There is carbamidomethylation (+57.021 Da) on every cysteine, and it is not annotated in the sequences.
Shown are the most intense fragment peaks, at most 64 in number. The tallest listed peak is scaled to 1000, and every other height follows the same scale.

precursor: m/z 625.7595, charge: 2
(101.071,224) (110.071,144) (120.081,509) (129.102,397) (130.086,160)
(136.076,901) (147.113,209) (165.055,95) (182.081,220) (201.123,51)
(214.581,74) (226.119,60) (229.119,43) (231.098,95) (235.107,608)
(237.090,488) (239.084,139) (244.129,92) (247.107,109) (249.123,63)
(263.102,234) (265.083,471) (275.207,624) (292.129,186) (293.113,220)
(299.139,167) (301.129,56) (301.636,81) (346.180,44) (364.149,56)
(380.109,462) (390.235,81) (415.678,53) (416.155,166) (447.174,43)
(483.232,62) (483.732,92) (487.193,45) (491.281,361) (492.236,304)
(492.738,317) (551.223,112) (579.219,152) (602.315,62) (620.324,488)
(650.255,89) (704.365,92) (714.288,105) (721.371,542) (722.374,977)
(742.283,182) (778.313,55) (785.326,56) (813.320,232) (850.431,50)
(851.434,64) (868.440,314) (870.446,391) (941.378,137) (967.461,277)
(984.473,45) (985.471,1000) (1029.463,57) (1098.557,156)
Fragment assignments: 101.071 is Imm-Q, 110.071 is Imm-H, 136.076 is Imm-Y, 182.081 is y1, 292.129 is y2-18, 293.113 is y2-17, 299.139 is a2, 551.223 is a4, 579.219 is b4, 714.288 is a5, 742.283 is b5, 785.326 is a6, 813.320 is b6, 941.378 is b7
Sequence: YYDHYAQQY - 85%
Formula: C59H71N13O18; Theoretical neutral mass: 1249.5040 Da; Share of listed intensity explained: 21%; Bonds covered: 5 of 8; Neutral mass: 1249.504 Da; Peptide ends: one end was not made by the enzyme

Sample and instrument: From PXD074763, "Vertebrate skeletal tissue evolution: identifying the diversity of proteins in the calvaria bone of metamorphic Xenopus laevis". The sample originates from Xenopus laevis. The study characterises the protein composition of calvaria (frontoparietal) bone from metamorphic Xenopus laevis tadpoles, to compare variation between sister proteins produced by gene duplication. Bone matrix proteins were extracted sequentially with guanidine (E1) and then EDTA (E2) and analysed by shotgun proteomics. The sample: material: calvaria bone (frontoparietal); time: stage NF60 (metamorphic tadpole). Proteins were cut into peptides with trypsin. What were the spectra measured on? Q Exactive HF-X. Peaks come from MaxQuant's processed lists, in which most multiply charged fragments are given as 1+.